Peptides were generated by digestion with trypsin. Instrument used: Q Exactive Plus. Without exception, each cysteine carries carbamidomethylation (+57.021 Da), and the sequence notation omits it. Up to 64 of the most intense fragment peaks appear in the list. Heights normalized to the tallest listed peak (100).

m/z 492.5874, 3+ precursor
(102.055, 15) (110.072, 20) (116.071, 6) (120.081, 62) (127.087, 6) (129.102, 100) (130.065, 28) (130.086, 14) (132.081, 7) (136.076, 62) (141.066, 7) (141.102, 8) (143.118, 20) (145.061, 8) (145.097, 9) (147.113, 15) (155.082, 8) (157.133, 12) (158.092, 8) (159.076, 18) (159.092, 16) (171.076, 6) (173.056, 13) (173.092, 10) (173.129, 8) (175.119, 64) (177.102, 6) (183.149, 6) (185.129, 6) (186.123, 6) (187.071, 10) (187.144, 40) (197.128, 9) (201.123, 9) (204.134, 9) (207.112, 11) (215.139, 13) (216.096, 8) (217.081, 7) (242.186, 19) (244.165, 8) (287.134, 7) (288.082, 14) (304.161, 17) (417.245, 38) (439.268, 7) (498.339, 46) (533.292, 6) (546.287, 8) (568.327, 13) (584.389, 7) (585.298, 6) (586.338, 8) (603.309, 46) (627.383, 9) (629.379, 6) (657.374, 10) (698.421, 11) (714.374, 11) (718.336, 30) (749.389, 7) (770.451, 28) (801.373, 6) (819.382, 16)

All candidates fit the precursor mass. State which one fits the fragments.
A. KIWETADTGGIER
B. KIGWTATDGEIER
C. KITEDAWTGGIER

B, sequence KIGWTATDGEIER. Matched b and y fragment ions: 4 for A, 10 for B and 4 for C.

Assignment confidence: very high
Ion assignments: 175.119 (y1), 304.161 (y2), 417.245 (y3), 546.287 (y4), 603.309 (y5), 718.336 (y6), 819.382 (y7), 242.186 (b2), 586.338 (b5), 657.374 (b6), 158.092 (y1-NH3), 287.134 (y2-NH3), 585.298 (y5-H2O), 801.373 (y7-H2O), 141.102 (b3-H2O²⁺), 568.327 (b5-H2O), 629.379 (a6), 102.055 (imm(E)), 159.092 (imm(W))